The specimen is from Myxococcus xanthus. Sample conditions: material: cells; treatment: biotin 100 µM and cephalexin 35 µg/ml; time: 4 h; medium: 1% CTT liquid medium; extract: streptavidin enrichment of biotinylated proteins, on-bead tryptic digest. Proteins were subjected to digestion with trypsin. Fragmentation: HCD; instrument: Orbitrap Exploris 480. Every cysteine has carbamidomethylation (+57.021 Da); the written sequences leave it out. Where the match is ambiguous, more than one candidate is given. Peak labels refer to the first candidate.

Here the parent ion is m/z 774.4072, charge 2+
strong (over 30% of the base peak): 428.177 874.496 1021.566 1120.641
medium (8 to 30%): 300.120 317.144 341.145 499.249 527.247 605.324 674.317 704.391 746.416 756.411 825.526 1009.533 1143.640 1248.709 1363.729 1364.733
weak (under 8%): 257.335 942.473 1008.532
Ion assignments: b3 300.120, int. PDQ 341.145, b4 428.177, a5 499.249, b5 527.247, y5 605.324, b6 674.317, y6 704.391, y8 874.496, y9 1021.566, y10 1120.641, y11 1248.709, y12 1363.729, y12 iso1 1364.733
Proposed sequence: SPDQVFVAVLESTR
Assignment confidence: 99%
Elemental formula: C68H110N18O23 | Monoisotopic mass: 1546.7991 Da | Explained intensity: 81% | Backbone bonds with an ion: 7 of 13 | Observed mass: 1546.800 Da | Order not fixed by the main ion series: S1-P2, V7-A8, L10-R14